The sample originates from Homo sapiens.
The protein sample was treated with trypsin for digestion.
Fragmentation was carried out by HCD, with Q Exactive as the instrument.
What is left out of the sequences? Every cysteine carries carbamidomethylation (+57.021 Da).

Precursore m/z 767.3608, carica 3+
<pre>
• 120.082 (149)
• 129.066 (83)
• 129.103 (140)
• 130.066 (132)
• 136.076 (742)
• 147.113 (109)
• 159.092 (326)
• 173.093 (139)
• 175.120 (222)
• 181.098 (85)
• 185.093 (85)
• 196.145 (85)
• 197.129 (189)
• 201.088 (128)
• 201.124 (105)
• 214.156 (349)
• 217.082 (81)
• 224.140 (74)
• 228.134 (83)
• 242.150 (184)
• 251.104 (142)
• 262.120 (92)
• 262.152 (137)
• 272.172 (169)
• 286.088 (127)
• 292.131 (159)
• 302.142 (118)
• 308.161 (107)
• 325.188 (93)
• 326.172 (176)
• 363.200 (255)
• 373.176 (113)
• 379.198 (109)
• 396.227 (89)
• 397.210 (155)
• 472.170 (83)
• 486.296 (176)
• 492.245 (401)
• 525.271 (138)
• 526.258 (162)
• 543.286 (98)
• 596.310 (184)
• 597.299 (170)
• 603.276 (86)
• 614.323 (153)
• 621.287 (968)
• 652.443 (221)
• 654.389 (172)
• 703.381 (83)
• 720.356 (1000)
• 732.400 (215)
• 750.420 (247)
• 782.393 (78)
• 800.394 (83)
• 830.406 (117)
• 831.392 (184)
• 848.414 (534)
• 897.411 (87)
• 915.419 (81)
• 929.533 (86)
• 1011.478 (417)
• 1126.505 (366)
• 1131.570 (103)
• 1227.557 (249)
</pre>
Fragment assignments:
m/z 175.120: y1 +R
m/z 262.152: y2 +S
m/z 363.200: y3 +T
m/z 492.245: y4 +E
m/z 621.287: y5 +E
m/z 720.356: y6 +V
m/z 848.414: y7 +Q
m/z 1011.478: y8 +Y
m/z 1126.505: y9 +D
m/z 1227.557: y10 +T
m/z 242.150: b2 +QI
m/z 543.286: b5 +TAQ(deam)
m/z 614.323: b6 +A
m/z 800.394: b7 +W
m/z 915.419: b8 +D
m/z 603.276: y5-H2O
m/z 302.142: y5-H2O++
m/z 830.406: y7-H2O
m/z 831.392: y7-NH3
m/z 224.140: b2-H2O
m/z 325.188: b3-H2O
m/z 326.172: b3-NH3
m/z 396.227: b4-H2O
m/z 397.210: b4-NH3
m/z 525.271: b5-H2O
m/z 526.258: b5-NH3
m/z 596.310: b6-H2O
m/z 782.393: b7-H2O
m/z 897.411: b8-H2O
m/z 214.156: a2
m/z 173.093: int(TA)
m/z 201.088: int(AQ(deam))
m/z 217.082: int(TD)
m/z 228.134: int(QV)
m/z 292.131: int(YQ)
m/z 373.176: int(TAQ(deam)A)
m/z 136.076: immonium Y
m/z 159.092: immonium W
Assignment: QITAQ(deam)AWDGTTDYQVEETSR
Posterior probability: 0.85
Also possible: none
Calculated monoisotopic mass: 2299.0240 Da | Error: +15.9 ppm | Share of listed intensity explained: 72% | Species: Homo sapiens | Precursor neutral mass: 2299.061 Da | Order taken from the database: Q1-I2, T3-Q5, G9-T10